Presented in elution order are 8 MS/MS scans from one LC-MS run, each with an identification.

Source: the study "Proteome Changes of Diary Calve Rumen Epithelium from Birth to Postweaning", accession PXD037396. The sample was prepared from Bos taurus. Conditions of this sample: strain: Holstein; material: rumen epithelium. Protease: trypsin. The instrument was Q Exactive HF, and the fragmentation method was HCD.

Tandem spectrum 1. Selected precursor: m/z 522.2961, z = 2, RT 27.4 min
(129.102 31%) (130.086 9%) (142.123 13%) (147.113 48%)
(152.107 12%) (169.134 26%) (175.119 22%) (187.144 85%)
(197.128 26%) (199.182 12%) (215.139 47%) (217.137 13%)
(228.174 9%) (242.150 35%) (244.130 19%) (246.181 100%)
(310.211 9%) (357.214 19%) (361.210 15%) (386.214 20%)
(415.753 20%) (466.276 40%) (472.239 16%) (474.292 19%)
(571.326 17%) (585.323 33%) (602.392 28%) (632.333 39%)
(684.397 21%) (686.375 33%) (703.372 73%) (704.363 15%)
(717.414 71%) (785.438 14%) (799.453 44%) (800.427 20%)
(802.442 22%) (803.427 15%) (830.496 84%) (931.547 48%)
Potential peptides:
1) AGLVAGALSER 0.90
Molecular formula: C44H78N14O15; Monoisotopic mass: 1042.5771 Da; Order not fixed by the main ion series: A1-L3, G6-E10
What each peak is:
(129.102 31%)[?] (130.086 9%)[?] (142.123 13%)[?] (147.113 48%)[?]
(152.107 12%)[?] (169.134 26%)[?] (175.119 22%)[y(1)] (187.144 85%)[?]
(197.128 26%)[?] (199.182 12%)[?] (215.139 47%)[?] (217.137 13%)[?]
(228.174 9%)[?] (242.150 35%)[b(3)] (244.130 19%)[?] (246.181 100%)[?]
(310.211 9%)[?] (357.214 19%)[?] (361.210 15%)[?] (386.214 20%)[?]
(415.753 20%)[?] (466.276 40%)[?] (472.239 16%)[?] (474.292 19%)[?]
(571.326 17%)[?] (585.323 33%)[?] (602.392 28%)[?] (632.333 39%)[y(6)]
(684.397 21%)[?] (686.375 33%)[?] (703.372 73%)[y(7)] (704.363 15%)[?]
(717.414 71%)[?] (785.438 14%)[?] (799.453 44%)[?] (800.427 20%)[?]
(802.442 22%)[y(8)] (803.427 15%)[?] (830.496 84%)[?] (931.547 48%)[?]

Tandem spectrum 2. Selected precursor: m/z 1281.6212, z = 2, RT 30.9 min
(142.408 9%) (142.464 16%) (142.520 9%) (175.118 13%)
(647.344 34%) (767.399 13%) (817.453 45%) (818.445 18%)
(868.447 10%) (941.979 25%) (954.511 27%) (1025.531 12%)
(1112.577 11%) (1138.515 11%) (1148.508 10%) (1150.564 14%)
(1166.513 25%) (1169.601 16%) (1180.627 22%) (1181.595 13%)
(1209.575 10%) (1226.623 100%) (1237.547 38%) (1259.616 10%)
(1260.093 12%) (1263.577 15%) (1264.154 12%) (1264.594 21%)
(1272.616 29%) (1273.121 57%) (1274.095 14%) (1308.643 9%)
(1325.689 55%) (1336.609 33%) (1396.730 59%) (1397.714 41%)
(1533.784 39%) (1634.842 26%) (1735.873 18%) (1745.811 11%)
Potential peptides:
1) VYSTNDFTTHAVGGSAHGIGGTLGSR 0.99
Molecular formula: C109H168N34O38; Monoisotopic mass: 2561.2259 Da; Order not fixed by the main ion series: V1-Y2, S3-D6, S15-A16, G18-I19, G20-S25
What each peak is:
(142.408 9%)[?] (142.464 16%)[?] (142.520 9%)[?] (175.118 13%)[y(1)]
(647.344 34%)[y(7)] (767.399 13%)[y(17) 2+] (817.453 45%)[y(9)] (818.445 18%)[?]
(868.447 10%)[y(19) 2+] (941.979 25%)[y(20) 2+] (954.511 27%)[y(10)] (1025.531 12%)[?]
(1112.577 11%)[y(12)] (1138.515 11%)[a(10)] (1148.508 10%)[b(10)-H2O] (1150.564 14%)[y(24) 2+]
(1166.513 25%)[b(10)] (1169.601 16%)[y(13)] (1180.627 22%)[?] (1181.595 13%)[?]
(1209.575 10%)[?] (1226.623 100%)[y(14)] (1237.547 38%)[b(11)] (1259.616 10%)[?]
(1260.093 12%)[?] (1263.577 15%)[?] (1264.154 12%)[?] (1264.594 21%)[?]
(1272.616 29%)[precursor-H2O 2+] (1273.121 57%)[precursor-NH3 2+] (1274.095 14%)[?] (1308.643 9%)[?]
(1325.689 55%)[y(15)] (1336.609 33%)[b(12)] (1396.730 59%)[y(16)] (1397.714 41%)[?]
(1533.784 39%)[y(17)] (1634.842 26%)[y(18)] (1735.873 18%)[y(19)] (1745.811 11%)[?]

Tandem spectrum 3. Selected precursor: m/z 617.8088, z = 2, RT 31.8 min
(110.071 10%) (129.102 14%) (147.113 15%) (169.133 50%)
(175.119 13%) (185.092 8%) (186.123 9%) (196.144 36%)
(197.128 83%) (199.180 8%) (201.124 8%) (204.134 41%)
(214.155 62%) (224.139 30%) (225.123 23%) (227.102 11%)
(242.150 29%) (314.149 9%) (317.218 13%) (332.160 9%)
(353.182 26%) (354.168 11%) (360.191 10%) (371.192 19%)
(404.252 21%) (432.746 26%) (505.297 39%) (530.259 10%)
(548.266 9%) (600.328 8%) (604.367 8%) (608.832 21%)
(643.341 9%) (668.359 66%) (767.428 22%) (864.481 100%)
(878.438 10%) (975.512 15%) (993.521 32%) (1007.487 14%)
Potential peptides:
1) AGVEEQFGELR 0.90
Molecular formula: C53H83N15O19; Monoisotopic mass: 1233.5990 Da; Order not fixed by the main ion series: A1-V3, E5-L10
What each peak is:
(110.071 10%)[?] (129.102 14%)[?] (147.113 15%)[?] (169.133 50%)[?]
(175.119 13%)[y(1)] (185.092 8%)[?] (186.123 9%)[?] (196.144 36%)[?]
(197.128 83%)[?] (199.180 8%)[?] (201.124 8%)[?] (204.134 41%)[?]
(214.155 62%)[?] (224.139 30%)[?] (225.123 23%)[?] (227.102 11%)[?]
(242.150 29%)[?] (314.149 9%)[?] (317.218 13%)[?] (332.160 9%)[?]
(353.182 26%)[?] (354.168 11%)[?] (360.191 10%)[?] (371.192 19%)[?]
(404.252 21%)[?] (432.746 26%)[?] (505.297 39%)[?] (530.259 10%)[?]
(548.266 9%)[?] (600.328 8%)[?] (604.367 8%)[?] (608.832 21%)[?]
(643.341 9%)[?] (668.359 66%)[?] (767.428 22%)[?] (864.481 100%)[?]
(878.438 10%)[y(7)] (975.512 15%)[?] (993.521 32%)[?] (1007.487 14%)[y(8)]
Probable co-eluting peptide: QLEPVYTSLGK/2 at m/z 617.84, with y(1) (147.113); y(2) (204.134); b(2) (242.150); y(3) (317.218); b(3) (371.192); y(4) (404.252); y(5) (505.297); y(6) (668.359); y(7) (767.428); y(8) (864.481); y(9) (993.521)

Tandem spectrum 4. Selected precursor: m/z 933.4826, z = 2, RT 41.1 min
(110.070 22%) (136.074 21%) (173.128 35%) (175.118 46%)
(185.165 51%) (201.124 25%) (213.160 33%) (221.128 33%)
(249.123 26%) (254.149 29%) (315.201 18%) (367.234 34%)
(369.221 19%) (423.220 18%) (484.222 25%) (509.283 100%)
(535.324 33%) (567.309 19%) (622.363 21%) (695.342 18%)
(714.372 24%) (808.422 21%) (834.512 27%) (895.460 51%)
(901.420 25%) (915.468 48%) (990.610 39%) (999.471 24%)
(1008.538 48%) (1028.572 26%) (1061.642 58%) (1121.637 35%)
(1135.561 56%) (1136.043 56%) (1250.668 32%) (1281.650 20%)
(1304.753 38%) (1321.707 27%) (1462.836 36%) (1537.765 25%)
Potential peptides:
1) SLQDTAELLSLENHPAK 0.99
Molecular formula: C80H132N22O29; Monoisotopic mass: 1864.9531 Da; Order not fixed by the main ion series: S1-L2, D4-T5, E12-H14, P15-K17
What each peak is:
(110.070 22%)[immonium H] (136.074 21%)[?] (173.128 35%)[a(2)] (175.118 46%)[?]
(185.165 51%)[?] (201.124 25%)[b(2)] (213.160 33%)[?] (221.128 33%)[?]
(249.123 26%)[?] (254.149 29%)[?] (315.201 18%)[y(3)] (367.234 34%)[?]
(369.221 19%)[?] (423.220 18%)[?] (484.222 25%)[?] (509.283 100%)[?]
(535.324 33%)[?] (567.309 19%)[?] (622.363 21%)[?] (695.342 18%)[y(6)]
(714.372 24%)[?] (808.422 21%)[y(7)] (834.512 27%)[?] (895.460 51%)[y(8)]
(901.420 25%)[?] (915.468 48%)[?] (990.610 39%)[?] (999.471 24%)[?]
(1008.538 48%)[y(9)] (1028.572 26%)[?] (1061.642 58%)[?] (1121.637 35%)[y(10)]
(1135.561 56%)[?] (1136.043 56%)[?] (1250.668 32%)[y(11)] (1281.650 20%)[?]
(1304.753 38%)[?] (1321.707 27%)[y(12)] (1462.836 36%)[?] (1537.765 25%)[y(14)]
Probable co-eluting peptide: YLQGTGSVAGVVLLPAGHK/2 at m/z 934.03, with y(5) (509.283); y(6) (622.363); y(8) (834.512); y(10) (990.610); y(11) (1061.642); y(14) (1304.753); y(16) (1462.836)

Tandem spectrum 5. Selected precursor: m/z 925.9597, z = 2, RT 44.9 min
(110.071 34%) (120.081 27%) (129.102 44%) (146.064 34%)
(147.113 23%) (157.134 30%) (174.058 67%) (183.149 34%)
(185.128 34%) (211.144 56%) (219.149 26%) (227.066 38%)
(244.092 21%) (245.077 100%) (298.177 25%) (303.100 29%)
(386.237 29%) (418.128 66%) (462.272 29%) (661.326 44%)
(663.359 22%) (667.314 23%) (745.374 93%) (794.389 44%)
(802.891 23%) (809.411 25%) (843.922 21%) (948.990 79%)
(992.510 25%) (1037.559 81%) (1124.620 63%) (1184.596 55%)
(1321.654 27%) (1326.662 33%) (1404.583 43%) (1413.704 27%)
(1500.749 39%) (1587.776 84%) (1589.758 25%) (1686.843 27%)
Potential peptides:
1) VFDPAHFLDESGNFKK 0.90
Molecular formula: C86H123N21O25; Monoisotopic mass: 1849.8999 Da; Order not fixed by the main ion series: V1-F2, P4-A5, F7-D9, E10-K15
What each peak is:
(110.071 34%)[immonium H] (120.081 27%)[immonium F] (129.102 44%)[y(1)-H2O] (146.064 34%)[?]
(147.113 23%)[y(1)] (157.134 30%)[?] (174.058 67%)[?] (183.149 34%)[?]
(185.128 34%)[?] (211.144 56%)[?] (219.149 26%)[a(2)] (227.066 38%)[?]
(244.092 21%)[?] (245.077 100%)[?] (298.177 25%)[?] (303.100 29%)[?]
(386.237 29%)[?] (418.128 66%)[?] (462.272 29%)[?] (661.326 44%)[y(11) 2+]
(663.359 22%)[y(6)-NH3] (667.314 23%)[b(6)] (745.374 93%)[y(13) 2+] (794.389 44%)[y(14)-NH3 2+]
(802.891 23%)[y(14) 2+] (809.411 25%)[y(7)] (843.922 21%)[?] (948.990 79%)[?]
(992.510 25%)[?] (1037.559 81%)[?] (1124.620 63%)[?] (1184.596 55%)[y(10)]
(1321.654 27%)[y(11)] (1326.662 33%)[?] (1404.583 43%)[?] (1413.704 27%)[?]
(1500.749 39%)[?] (1587.776 84%)[?] (1589.758 25%)[?] (1686.843 27%)[?]

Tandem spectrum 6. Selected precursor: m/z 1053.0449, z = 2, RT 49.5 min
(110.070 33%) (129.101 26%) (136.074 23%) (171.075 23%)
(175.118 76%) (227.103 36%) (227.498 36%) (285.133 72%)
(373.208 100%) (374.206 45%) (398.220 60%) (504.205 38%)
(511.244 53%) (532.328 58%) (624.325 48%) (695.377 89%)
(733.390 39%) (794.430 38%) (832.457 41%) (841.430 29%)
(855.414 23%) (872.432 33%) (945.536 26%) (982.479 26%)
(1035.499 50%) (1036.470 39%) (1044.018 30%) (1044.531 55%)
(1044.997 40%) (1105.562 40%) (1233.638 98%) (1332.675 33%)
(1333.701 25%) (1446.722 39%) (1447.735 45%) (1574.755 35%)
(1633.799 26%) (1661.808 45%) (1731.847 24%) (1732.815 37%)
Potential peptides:
1) KSDLSQNVQC[Carbamidomethyl]IVSNPLFR 0.90
Molecular formula: C90H149N27O29S; Monoisotopic mass: 2104.0735 Da; Order not fixed by the main ion series: K1-L4, S5-Q6, S13-N14, P15-F17
What each peak is:
(110.070 33%)[?] (129.101 26%)[?] (136.074 23%)[?] (171.075 23%)[?]
(175.118 76%)[y(1)] (227.103 36%)[?] (227.498 36%)[?] (285.133 72%)[?]
(373.208 100%)[?] (374.206 45%)[?] (398.220 60%)[?] (504.205 38%)[?]
(511.244 53%)[?] (532.328 58%)[y(4)] (624.325 48%)[?] (695.377 89%)[?]
(733.390 39%)[y(6)] (794.430 38%)[?] (832.457 41%)[y(7)] (841.430 29%)[?]
(855.414 23%)[b(8)-NH3] (872.432 33%)[b(8)] (945.536 26%)[y(8)] (982.479 26%)[b(9)-H2O]
(1035.499 50%)[?] (1036.470 39%)[?] (1044.018 30%)[precursor-H2O 2+] (1044.531 55%)[precursor-NH3 2+]
(1044.997 40%)[?] (1105.562 40%)[y(9)] (1233.638 98%)[y(10)] (1332.675 33%)[y(11)]
(1333.701 25%)[?] (1446.722 39%)[y(12)] (1447.735 45%)[y(12) M+1] (1574.755 35%)[?]
(1633.799 26%)[?] (1661.808 45%)[y(14)] (1731.847 24%)[?] (1732.815 37%)[?]

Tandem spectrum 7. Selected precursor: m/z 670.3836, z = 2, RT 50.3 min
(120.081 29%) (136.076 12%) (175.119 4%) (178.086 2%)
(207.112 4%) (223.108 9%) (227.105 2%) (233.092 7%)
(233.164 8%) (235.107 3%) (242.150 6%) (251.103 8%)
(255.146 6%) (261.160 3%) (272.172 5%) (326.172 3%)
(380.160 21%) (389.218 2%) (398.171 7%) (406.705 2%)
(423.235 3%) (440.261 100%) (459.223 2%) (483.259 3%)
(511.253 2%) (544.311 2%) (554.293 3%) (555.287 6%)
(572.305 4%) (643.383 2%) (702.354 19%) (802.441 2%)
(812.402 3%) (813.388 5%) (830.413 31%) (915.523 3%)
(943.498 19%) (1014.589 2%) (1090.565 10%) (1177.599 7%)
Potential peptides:
1) VPEVLQLSDALR 0.90
Molecular formula: C59H102N16O19; Monoisotopic mass: 1338.7507 Da; Order not fixed by the main ion series: V1-E3, Q6-L11
What each peak is:
(120.081 29%)[?] (136.076 12%)[?] (175.119 4%)[y(1)] (178.086 2%)[?]
(207.112 4%)[?] (223.108 9%)[?] (227.105 2%)[?] (233.092 7%)[?]
(233.164 8%)[?] (235.107 3%)[?] (242.150 6%)[?] (251.103 8%)[?]
(255.146 6%)[?] (261.160 3%)[?] (272.172 5%)[?] (326.172 3%)[b(3)]
(380.160 21%)[?] (389.218 2%)[?] (398.171 7%)[?] (406.705 2%)[?]
(423.235 3%)[?] (440.261 100%)[?] (459.223 2%)[?] (483.259 3%)[?]
(511.253 2%)[?] (544.311 2%)[?] (554.293 3%)[?] (555.287 6%)[?]
(572.305 4%)[?] (643.383 2%)[?] (702.354 19%)[?] (802.441 2%)[y(7)]
(812.402 3%)[?] (813.388 5%)[?] (830.413 31%)[?] (915.523 3%)[y(8)]
(943.498 19%)[?] (1014.589 2%)[y(9)] (1090.565 10%)[?] (1177.599 7%)[?]

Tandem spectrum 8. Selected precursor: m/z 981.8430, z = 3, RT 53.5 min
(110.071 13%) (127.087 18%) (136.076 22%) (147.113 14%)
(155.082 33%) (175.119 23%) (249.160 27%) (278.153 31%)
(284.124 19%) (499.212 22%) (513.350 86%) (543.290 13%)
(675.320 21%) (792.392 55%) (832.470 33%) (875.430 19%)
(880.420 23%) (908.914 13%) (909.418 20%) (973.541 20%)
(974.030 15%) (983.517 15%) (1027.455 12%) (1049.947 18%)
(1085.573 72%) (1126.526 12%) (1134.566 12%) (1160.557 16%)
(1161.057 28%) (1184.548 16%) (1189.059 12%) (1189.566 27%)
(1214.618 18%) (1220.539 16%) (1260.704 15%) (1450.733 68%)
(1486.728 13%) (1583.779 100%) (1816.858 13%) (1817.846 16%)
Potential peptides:
1) YLQGTGC[Carbamidomethyl]IAGLLLPGSQEPLSIHEAYR 0.90
Molecular formula: C131H207N35O40S; Monoisotopic mass: 2942.4960 Da; Order not fixed by the main ion series: Y1-L11, G15-Q17, P19-L20, S21-I22, H23-Y26
What each peak is:
(110.071 13%)[immonium H] (127.087 18%)[?] (136.076 22%)[immonium Y] (147.113 14%)[?]
(155.082 33%)[?] (175.119 23%)[y(1)] (249.160 27%)[a(2)] (278.153 31%)[?]
(284.124 19%)[?] (499.212 22%)[internal PGSQE] (513.350 86%)[?] (543.290 13%)[y(9) 2+]
(675.320 21%)[y(5)] (792.392 55%)[y(14) 2+] (832.470 33%)[?] (875.430 19%)[y(7)]
(880.420 23%)[?] (908.914 13%)[?] (909.418 20%)[?] (973.541 20%)[?]
(974.030 15%)[?] (983.517 15%)[?] (1027.455 12%)[?] (1049.947 18%)[?]
(1085.573 72%)[y(9)] (1126.526 12%)[?] (1134.566 12%)[b(11)] (1160.557 16%)[?]
(1161.057 28%)[?] (1184.548 16%)[?] (1189.059 12%)[?] (1189.566 27%)[?]
(1214.618 18%)[y(10)] (1220.539 16%)[?] (1260.704 15%)[?] (1450.733 68%)[?]
(1486.728 13%)[y(13)] (1583.779 100%)[y(14)] (1816.858 13%)[?] (1817.846 16%)[?]